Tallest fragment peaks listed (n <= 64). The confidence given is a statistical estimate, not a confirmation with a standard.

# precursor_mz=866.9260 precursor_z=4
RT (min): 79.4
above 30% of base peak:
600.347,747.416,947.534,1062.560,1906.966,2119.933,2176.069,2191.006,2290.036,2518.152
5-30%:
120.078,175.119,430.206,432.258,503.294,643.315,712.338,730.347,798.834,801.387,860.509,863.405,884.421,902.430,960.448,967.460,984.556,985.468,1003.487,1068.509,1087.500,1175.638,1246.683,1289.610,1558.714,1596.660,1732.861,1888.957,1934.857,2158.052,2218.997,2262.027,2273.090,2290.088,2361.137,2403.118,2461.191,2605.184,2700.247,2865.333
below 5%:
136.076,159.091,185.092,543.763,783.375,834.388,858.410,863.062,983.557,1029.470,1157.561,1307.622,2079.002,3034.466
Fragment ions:
120.078: imm. F
175.119: y1
430.206: b4
432.258: y4
503.294: y5
543.763: b12-H2O²⁺
600.347: y6
643.315: b7
712.338: b8-H2O
730.347: b8
747.416: y7
783.375: b9-H2O
798.834: b17²⁺
801.387: b9
860.509: y8
884.421: b10-H2O
902.430: b10
947.534: y9
985.468: b11-H2O
1003.487: b11
1062.560: y10
1087.500: b12-NH3
1157.561: b13-H2O
1175.638: y11
1246.683: y12
1289.610: b14
1596.660: b17
1934.857: b20
2079.002: y20
2119.933: b22
2158.052: y21-H2O
2176.069: y21
2191.006: a23
2218.997: b23
2273.090: y22-NH3
2290.036: b24
2290.088: y22
2361.137: y23
2403.118: b25
2518.152: b26
2605.184: b27
2700.247: b28-H2O
2865.333: b29
First choice: RSADGGVSATTTANPGDPLQANVAIDSLFPAASVR with a potassium ion in place of a proton (+37.956 Da); the site is not settled
P(correct): 90%
Next best: none
Protein: IPTL-CTERM protein sorting domain-containing protein (MELA_00855, A0A564ZIL9)

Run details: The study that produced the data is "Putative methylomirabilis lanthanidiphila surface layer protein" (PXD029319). Origin (species): Candidatus Methylomirabilis lanthanidiphila. Sample details: material: enriched S-layer patches from bioreactor enrichment culture; medium: nitrite mineral medium with methane; extract: S-layer enrichment (SDS boiling, ultracentrifugation). The protein sample was treated with trypsin for digestion. The instrument used was Q Exactive.